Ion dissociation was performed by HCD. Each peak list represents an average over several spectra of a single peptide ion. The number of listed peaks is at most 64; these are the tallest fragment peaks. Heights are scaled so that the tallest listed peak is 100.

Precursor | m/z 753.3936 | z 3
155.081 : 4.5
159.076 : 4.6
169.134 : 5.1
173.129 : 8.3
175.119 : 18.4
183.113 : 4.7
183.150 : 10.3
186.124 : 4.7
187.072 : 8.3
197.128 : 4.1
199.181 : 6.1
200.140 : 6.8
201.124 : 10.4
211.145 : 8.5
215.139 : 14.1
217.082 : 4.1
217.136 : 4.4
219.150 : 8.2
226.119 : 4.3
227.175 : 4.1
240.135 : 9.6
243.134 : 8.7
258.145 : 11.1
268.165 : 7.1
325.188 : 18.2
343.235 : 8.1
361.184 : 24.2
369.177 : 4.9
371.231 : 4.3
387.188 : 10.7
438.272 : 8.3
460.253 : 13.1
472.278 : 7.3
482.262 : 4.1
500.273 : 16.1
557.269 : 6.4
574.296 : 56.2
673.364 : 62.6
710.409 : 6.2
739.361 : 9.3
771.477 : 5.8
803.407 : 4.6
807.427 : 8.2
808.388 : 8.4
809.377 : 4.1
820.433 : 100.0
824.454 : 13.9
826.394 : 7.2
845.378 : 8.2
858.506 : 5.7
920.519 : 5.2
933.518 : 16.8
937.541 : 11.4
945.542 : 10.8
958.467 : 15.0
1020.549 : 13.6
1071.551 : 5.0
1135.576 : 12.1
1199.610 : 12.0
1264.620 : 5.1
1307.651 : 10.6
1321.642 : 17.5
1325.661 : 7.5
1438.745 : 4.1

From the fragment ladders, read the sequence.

In neutral form, the 3+ precursor at m/z 753.3936 has a mass of 2257.159 Da.

From a start of water plus a proton (19.018), the y ions read from the C-terminal end:
y1 175.119: +156.101 = R
y ion 361.184: +186.065 = a gap (could be W, or A + D, or E + G, in either order)
y ion 460.253: +99.069 = V
y ion 574.296: +114.043 = N
y ion 673.364: +99.068 = V
y ion 820.433: +147.069 = F
y ion 933.518: +113.085 = L/I
y ion 1020.549: +87.031 = S
y ion 1135.576: +115.027 = D
y ion 1264.620: +129.044 = E
y ion 1321.642: +57.022 = G
Delta (MH+ - last y): 936.52 = a gap (residues unknown)

Series: b; read from: N-terminus; start: a proton (1.007):
b2 201.124: +200.117 = a gap (could be L/I + S, or T + V, in either order)
b3 258.145: +57.021 = G
b4 371.231: +113.086 = L/I
b5 500.273: +129.042 = E
b7 710.409: +210.136 = a gap (could be L/I + P, in either order)
b8 824.454: +114.045 = N
b9 937.541: +113.087 = L/I
b ion 1325.661: +388.120 = a gap (residues unknown)
b ion 1438.745: +113.084 = L/I

These steps get as far as [200.117 Da]GLE[210.136 Da]NLGEDSLFVNV[186.065 Da]R, leaving the gaps open. L = Leu or Ile.

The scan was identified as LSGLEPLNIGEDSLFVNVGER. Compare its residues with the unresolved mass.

Gap 200.117 -> LS (200.116)
Gap 210.136 -> PL (210.137)
Gap 186.065 -> GE (186.064)
The whole peptide comes to 2257.159 Da, against 2257.159 measured.

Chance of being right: 99%
Labelled peaks: {"159.076": "internal GE-CO", "173.129": "a2", "175.119": "y1", "183.113": "b2-H2O", "183.150": "internal PL-CO", "187.072": "internal GE", "201.124": "b2", "211.145": "internal PL", "215.139": "internal LE-CO", "240.135": "b3-H2O", "243.134": "internal LE", "258.145": "b3", "325.188": "internal PLN", "343.235": "a4", "361.184": "y3", "371.231": "b4", "387.188": "internal SGLE", "438.272": "internal PLNI", "460.253": "y4", "472.278": "a5", "482.262": "b5-H2O", "500.273": "b5", "557.269": "y5-NH3", "574.296": "y5", "673.364": "y6", "710.409": "b7", "803.407": "y7-NH3", "807.427": "b8-NH3", "820.433": "y7", "824.454": "b8", "920.519": "b9-NH3", "933.518": "y8", "937.541": "b9", "1020.549": "y9", "1135.576": "y10", "1264.620": "y11", "1307.651": "b13-H2O", "1321.642": "y12", "1325.661": "b13", "1438.745": "b14"}